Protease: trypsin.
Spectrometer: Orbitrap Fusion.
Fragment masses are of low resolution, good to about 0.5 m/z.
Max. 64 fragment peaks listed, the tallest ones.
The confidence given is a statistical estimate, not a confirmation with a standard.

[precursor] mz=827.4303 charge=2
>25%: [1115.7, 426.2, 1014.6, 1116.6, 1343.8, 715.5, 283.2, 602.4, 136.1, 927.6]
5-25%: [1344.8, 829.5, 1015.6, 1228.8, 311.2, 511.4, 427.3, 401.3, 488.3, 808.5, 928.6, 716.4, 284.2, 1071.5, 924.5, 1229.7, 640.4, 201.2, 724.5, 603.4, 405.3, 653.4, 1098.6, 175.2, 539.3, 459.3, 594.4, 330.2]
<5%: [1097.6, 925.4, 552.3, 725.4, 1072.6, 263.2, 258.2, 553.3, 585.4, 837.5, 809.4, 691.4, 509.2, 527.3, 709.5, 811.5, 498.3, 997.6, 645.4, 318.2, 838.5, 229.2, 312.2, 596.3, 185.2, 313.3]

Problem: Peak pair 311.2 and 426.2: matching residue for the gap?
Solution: Measured gap 115.0 versus residue mass 115.0: a match to aspartate (D).

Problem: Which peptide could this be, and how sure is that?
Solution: YFDITSVLINSPER
Estimated probability: 0.99

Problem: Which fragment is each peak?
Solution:
* 175.2 = y1 +R
* 401.3 = y3 +PE
* 488.3 = y4 +S
* 602.4 = y5 +N
* 715.5 = y6 +I
* 927.6 = y8 +VL
* 1014.6 = y9 +S
* 1115.7 = y10 +T
* 1228.8 = y11 +I
* 1343.8 = y12 +D
* 311.2 = b2 +YF
* 426.2 = b3 +D
* 539.3 = b4 +I
* 640.4 = b5 +T
* 585.4 = y5-NH3
* 811.5 = y7-NH3
* 997.6 = y9-NH3
* 1098.6 = y10-NH3
* 709.5 = b6-H2O
* 808.5 = b7-H2O
* 283.2 = a2
* 511.4 = a4
* 427.3 = b3 M+1
* 603.4 = y5 M+1
* 716.4 = y6 M+1
* 809.4 = b7-H2O M+1
* 928.6 = y8 M+1
* 1015.6 = y9 M+1
* 1116.6 = y10 M+1
* 1229.7 = y11 M+1
* 1344.8 = y12 M+1

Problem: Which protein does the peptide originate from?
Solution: Probable transcription termination protein NusA (nusA, A9A465), residues 136 to 149.

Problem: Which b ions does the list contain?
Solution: b2, b3, b4 and b5.

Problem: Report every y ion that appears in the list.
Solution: y1, y3, y4, y5, y6, y8, y9, y10, y11 and y12.

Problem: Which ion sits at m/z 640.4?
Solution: The ion at m/z 640.4 is b5, corresponding to the first 5 residues (YFDIT), charge 1+.